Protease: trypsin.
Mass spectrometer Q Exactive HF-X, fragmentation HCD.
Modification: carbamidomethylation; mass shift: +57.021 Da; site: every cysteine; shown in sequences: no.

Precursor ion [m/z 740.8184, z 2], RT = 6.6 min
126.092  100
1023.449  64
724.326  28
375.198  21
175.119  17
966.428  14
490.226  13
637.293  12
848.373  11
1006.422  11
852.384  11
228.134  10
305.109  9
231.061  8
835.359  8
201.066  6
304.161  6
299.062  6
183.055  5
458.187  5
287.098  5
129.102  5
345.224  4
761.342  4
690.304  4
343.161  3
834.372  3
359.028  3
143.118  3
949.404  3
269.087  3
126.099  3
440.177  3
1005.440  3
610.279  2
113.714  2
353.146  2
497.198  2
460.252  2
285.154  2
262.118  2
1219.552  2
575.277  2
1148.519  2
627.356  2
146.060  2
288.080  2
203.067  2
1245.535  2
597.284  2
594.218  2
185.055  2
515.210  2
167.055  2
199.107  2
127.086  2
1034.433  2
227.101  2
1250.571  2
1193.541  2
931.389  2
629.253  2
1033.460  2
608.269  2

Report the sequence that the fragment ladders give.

At charge 2+, a precursor m/z of 740.8184 gives a neutral mass of 1479.622 Da.

y-ion ladder, read starting at the C-terminus, from H2O plus a proton (19.018):
y1 175.119: +156.101 = R
y2 304.161: +129.042 = E
y3 375.198: +71.037 = A
y4 490.226: +115.028 = D
y5 637.293: +147.067 = F
y6 724.326: +87.033 = S
y7 852.384: +128.058 = Q
y8 966.428: +114.044 = N
y9 1023.449: +57.021 = G
y11 1250.571: +227.122 = a gap that could be A + R, or L/I + N, or Q + V
Spacing between the final y ion and MH+: 230.06 = a mass that would fit D + D

b series, read from the N-terminus, starting from a proton (1.007):
b2 231.061: +230.054 = a mass that would fit D + D
b3 288.080: +57.019 = G
b? 458.187: +170.107 = a gap that could be A + V, or G + L/I
b? 515.210: +57.023 = G
b? 629.253: +114.043 = N

These singly charged ions give only part of the sequence: <230.054>G<170.107>GNQSFDAER.

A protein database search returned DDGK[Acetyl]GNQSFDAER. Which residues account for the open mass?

230.054 = DD (calculated 230.054)
170.107 = K[Acetyl] (calculated 170.106)
Whole peptide: calculated 1479.623 Da, measured 1479.622.

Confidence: 0.99
Peak annotations:
* 175.119 = y1
* 304.161 = y2
* 375.198 = y3
* 490.226 = y4
* 637.293 = y5
* 724.326 = y6
* 852.384 = y7
* 966.428 = y8
* 1023.449 = y9
* 597.284 = y10^2+
* 1250.571 = y11
* 231.061 = b2
* 288.080 = b3
* 458.187 = b4
* 515.210 = b5
* 629.253 = b6
* 834.372 = y7-H2O
* 835.359 = y7-NH3
* 949.404 = y8-NH3
* 1005.440 = y9-H2O
* 1006.422 = y9-NH3
* 440.177 = b4-H2O
* 497.198 = b5-H2O
* 203.067 = a2
* 228.134 = internal GK[Acetyl]
* 285.154 = internal GK[Acetyl]G
* 343.161 = internal DGK[Acetyl]
* 126.092 = K(ac)-NH3 immonium
* 143.118 = K(ac) immonium